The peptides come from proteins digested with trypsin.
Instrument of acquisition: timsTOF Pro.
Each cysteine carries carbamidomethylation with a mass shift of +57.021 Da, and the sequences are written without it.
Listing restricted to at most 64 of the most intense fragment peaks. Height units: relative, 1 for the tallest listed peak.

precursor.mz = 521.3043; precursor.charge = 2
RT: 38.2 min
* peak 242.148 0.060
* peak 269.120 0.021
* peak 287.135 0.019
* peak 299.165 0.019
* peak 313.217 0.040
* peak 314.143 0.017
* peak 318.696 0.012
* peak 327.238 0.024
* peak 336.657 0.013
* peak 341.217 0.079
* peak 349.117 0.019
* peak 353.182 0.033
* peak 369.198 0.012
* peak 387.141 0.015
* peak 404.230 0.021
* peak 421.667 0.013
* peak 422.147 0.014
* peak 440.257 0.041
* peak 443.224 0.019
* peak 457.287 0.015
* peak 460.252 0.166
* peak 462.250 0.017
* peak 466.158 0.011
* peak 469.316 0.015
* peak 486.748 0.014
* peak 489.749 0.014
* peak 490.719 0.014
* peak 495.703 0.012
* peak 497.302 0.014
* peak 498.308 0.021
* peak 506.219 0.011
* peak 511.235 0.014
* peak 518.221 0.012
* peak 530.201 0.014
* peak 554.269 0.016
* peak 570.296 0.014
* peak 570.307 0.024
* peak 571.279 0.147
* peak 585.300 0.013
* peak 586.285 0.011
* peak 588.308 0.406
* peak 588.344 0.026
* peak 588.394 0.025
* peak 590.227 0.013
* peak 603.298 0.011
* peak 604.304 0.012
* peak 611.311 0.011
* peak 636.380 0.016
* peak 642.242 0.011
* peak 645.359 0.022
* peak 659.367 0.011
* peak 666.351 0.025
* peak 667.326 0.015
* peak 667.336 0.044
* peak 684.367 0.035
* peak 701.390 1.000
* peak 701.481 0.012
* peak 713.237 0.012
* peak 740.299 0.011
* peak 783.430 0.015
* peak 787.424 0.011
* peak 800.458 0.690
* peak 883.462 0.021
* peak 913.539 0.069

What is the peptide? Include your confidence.
* GAIVLQGVER - almost certain

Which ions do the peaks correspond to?
242.148 = b3, 287.135 = y2-NH3, 341.217 = b4, 443.224 = y4-NH3, 460.252 = y4, 570.296 = y5-H2O, 571.279 = y5-NH3, 588.308 = y5, 684.367 = y6-NH3, 701.390 = y6, 783.430 = y7-NH3, 800.458 = y7, 913.539 = y8

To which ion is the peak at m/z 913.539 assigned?
That peak, m/z 913.539, is y8: the last 8 residues (IVLQGVER), charge 1+.